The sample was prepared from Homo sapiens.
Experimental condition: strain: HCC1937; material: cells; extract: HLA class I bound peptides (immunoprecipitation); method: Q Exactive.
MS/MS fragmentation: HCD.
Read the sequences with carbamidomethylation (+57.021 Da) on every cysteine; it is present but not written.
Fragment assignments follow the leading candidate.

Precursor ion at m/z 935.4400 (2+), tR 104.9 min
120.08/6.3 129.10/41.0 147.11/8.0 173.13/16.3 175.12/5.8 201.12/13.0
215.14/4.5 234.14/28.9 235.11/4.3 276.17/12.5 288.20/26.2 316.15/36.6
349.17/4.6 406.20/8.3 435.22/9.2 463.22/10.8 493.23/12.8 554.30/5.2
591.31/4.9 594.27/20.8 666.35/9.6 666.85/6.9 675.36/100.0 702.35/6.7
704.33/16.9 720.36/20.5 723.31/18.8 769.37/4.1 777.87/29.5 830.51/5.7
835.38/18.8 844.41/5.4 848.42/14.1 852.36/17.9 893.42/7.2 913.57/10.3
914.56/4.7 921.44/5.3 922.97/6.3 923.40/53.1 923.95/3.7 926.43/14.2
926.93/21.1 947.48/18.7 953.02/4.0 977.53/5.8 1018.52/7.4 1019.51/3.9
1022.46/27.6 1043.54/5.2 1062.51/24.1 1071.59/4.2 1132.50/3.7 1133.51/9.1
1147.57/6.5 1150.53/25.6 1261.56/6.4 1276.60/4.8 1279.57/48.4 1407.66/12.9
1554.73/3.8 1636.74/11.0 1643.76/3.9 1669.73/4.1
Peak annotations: y1 +K 147.11 | y2 +S 234.14 | y3 +D 349.17 | y4 +G 406.20 | y5 +S 493.23 | y6 +T 594.27 | y7 +E 723.31 | y8 +E 852.36 | y9 +A 923.40 | y10 +V 1022.46 | y11 +Q 1150.53 | y12 +E 1279.57 | y13 +K 1407.66 | y13++ 704.33 | y14 +F 1554.73 | y14++ 777.87 | y15++ +D 835.38 | b2 +SL 201.12 | b3 +D 316.15 | b4 +F 463.22 | b5 +K 591.31 | b6 +E 720.36 | b7 +Q 848.42 | b8 +V 947.48 | b9 +A 1018.52 | b10 +E 1147.57 | b11 +E 1276.60 | b15 1636.74 | y1-H2O 129.10 | y11-H2O 1132.50 | y11-NH3 1133.51 | y12-H2O 1261.56 | b6-H2O 702.35 | a2 173.13 | a4 435.22 | precursor-H2O++ 926.43 | precursor-NH3++ 926.93 | int. FK 276.17 | F immonium 120.08
Suggested sequence: SLDFKEQVAEETSGDSK
Chance of being right: 99%
Elemental formula: C78H124N20O33 | Theoretical neutral mass: 1868.8640 Da | Precursor mass error: +0.8 ppm | Species: Homo sapiens | Precursor neutral mass: 1868.865 Da | Residues the ladder does not order: S1-L2